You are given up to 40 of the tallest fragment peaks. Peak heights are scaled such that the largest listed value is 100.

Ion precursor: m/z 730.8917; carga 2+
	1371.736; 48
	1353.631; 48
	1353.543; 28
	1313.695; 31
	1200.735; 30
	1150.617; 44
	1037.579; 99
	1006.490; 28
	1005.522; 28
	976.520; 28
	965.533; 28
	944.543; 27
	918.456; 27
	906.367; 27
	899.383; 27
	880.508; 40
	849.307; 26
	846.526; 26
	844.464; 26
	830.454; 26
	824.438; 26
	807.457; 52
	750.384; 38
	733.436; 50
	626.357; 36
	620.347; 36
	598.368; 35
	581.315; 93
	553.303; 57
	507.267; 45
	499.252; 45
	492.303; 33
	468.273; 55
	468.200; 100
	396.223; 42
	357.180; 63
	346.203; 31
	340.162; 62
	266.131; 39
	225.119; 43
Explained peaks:
mz,ion
225.119,b2
340.162,b3
357.180,IDQ internal
468.200,b4
492.303,LIHQ internal
499.252,y4-H2O
507.267,IHQQ internal
553.303,a5
581.315,b5
750.384,y6-NH3
807.457,b7
880.508,y7
944.543,b8
976.520,y8-NH3
1313.695,b11
Possible peptides:
1. (-17.03)-QIDQILIHQQIE 99%
Modifications: cyclisation to pyroglutamate on the N-terminus
Elemental formula: C65H105N17O21
Monoisotopic mass: 1459.7671 Da
Precursor mass error: +1.2 ppm
Bonds covered: 7 of 11
Order not shown by the fragments: Q1-I2, Q9-I11

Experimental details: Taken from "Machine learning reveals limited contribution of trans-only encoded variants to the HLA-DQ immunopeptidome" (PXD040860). This one is from Homo sapiens. Experimental condition: run type: fraction series; strain: IHW09013; material: HLA-homozygous B lymphoblastoid cells; medium: RPMI with 15% fetal bovine serum and sodium pyruvate; extract: HLA-DQ-bound peptides (SPVL3 antibody affinity eluate); fraction: RP-HPLC fraction 21. Protease treatment was omitted before the peptides were measured. Which instrument? TripleTOF 5600.